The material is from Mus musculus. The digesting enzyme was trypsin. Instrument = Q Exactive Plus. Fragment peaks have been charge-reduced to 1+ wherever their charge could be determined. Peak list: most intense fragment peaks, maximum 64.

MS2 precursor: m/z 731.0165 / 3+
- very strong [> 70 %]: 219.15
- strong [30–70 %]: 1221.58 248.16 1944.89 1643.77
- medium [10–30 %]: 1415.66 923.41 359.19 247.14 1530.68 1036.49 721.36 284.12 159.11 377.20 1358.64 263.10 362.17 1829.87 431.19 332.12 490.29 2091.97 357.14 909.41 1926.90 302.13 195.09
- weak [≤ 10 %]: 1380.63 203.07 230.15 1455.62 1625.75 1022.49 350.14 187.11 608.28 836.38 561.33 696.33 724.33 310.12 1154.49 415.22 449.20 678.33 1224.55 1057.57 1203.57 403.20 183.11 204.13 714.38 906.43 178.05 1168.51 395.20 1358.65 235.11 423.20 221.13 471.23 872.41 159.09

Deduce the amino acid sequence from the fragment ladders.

The neutral mass is 2190.028 Da for the 3+ precursor at m/z 731.0165.

y series, read from the C-terminus, beginning at water plus a proton (19.018):
y2 248.16: +229.14 = possibly K + T
y3 377.20: +129.04 = E
y4 490.29: +113.09 = L/I
y5 561.33: +71.04 = A
y6 721.36: +160.03 = C(+57.02)
y7 836.38: +115.02 = D
y8 923.41: +87.03 = S
y9 1036.49: +113.08 = L/I
y11 1221.58: +185.09 = possibly A + N, or G + Q
y12 1358.64: +137.06 = H
y13 1415.66: +57.02 = G
y14 1530.68: +115.02 = D
y15 1643.77: +113.09 = L/I
y17 1829.87: +186.10 = possibly S + V
y18 1944.89: +115.02 = D
y19 2091.97: +147.08 = F
Subtracting the last y ion from MH+: 99.06 = V

In the b series, reading runs from the N-terminus and begins at a proton (1.007):
b2 247.14: +246.13 = possibly F + V
b3 362.17: +115.03 = D
b4 449.20: +87.03 = S

Across the two ladders, b 449.20 to the complement of y 1643.77: 99.07 = V

What the steps support is VFDSVLDGH[185.09]LSDC[Carbamidomethyl]ALE[229.14]; they leave the rest open. Mass does not tell L from I, so L stands for either.

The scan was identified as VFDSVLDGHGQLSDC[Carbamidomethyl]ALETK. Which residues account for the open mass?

- GQ: calculated 185.080, observed 185.09
- TK: calculated 229.143, observed 229.14
The peptide's calculated mass is 2190.026 Da.

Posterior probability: 0.99
Peak assignments: 159.11: int(SV-CO) | 187.11: int(SV) | 195.09: int(GH) | 203.07: int(DS) | 219.15: a2 | 230.15: y2-H2O | 235.11: int(FD-CO) | 247.14: b2 | 248.16: y2 | 263.10: int(FD) | 284.12: int(DSV-H2O) | 302.13: int(DSV) | 310.12: int(DGH) | 332.12: int(FDS-H2O) | 350.14: int(FDS) | 359.19: y3-H2O | 362.17: b3 | 377.20: y3 | 415.22: int(DSVL) | 423.20: int(LDGH) | 431.19: b4-H2O | 449.20: b4 | 490.29: y4 | 561.33: y5 | 678.33: b13++ | 721.36: y6 | 836.38: y7 | 906.43: y17-H2O++ | 923.41: y8 | 1036.49: y9 | 1203.57: y11-H2O | 1221.58: y11 | 1358.64: y12 | 1415.66: y13 | 1530.68: y14 | 1625.75: y15-H2O | 1643.77: y15 | 1829.87: y17 | 1926.90: y18-H2O | 1944.89: y18 | 2091.97: y19